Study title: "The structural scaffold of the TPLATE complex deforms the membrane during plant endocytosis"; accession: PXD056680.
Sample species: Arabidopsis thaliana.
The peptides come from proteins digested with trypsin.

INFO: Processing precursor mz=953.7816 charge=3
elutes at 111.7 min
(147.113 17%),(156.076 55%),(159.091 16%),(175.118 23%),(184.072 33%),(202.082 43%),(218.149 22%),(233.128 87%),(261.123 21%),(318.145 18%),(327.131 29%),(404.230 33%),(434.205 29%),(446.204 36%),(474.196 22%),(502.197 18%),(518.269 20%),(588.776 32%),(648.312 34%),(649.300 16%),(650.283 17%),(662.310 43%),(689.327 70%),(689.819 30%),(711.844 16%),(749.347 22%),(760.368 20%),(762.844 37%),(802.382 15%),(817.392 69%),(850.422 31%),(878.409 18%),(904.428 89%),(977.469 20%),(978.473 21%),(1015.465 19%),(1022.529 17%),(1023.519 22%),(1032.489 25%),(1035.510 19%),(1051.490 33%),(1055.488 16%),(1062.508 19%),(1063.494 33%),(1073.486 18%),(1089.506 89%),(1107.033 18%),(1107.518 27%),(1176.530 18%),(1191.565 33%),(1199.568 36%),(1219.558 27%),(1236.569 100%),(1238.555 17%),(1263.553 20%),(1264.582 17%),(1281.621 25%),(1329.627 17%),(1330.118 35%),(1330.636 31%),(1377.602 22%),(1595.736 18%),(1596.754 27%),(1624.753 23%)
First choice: [+57.0215]-SGPYGQTFRPDNFVFGQSGAGNNWAK
Estimated confidence: 70%
Competing matches: something else (prob. 30%)
Precursor neutral mass: 2858.323 Da
Marked peaks: [(147.11, "y1"), (159.09, "Imm-W"), (184.07, "b2-18"), (202.08, "b2"), (218.15, "y2"), (233.13, "int. PY-28"), (261.12, "int. PY"), (318.15, "int. GPY"), (327.13, "int. PDN"), (404.23, "y3"), (434.21, "int. GQTF"), (446.20, "int. PYGQ"), (474.20, "int. PDNF"), (518.27, "y4"), (689.33, "y6"), (760.37, "y7"), (762.84, "b13(2+)"), (817.39, "y8"), (904.43, "y9"), (978.47, "b17(2+)"), (1015.47, "y10-17"), (1032.49, "y10"), (1051.49, "b9"), (1089.51, "y11"), (1107.03, "y20(2+)"), (1199.57, "y22(2+)"), (1219.56, "y12-17"), (1236.57, "y12"), (1263.55, "b11"), (1329.63, "y24(2+)"), (1330.12, "y24(2+)+i"), (1377.60, "b12"), (1596.75, "y15")]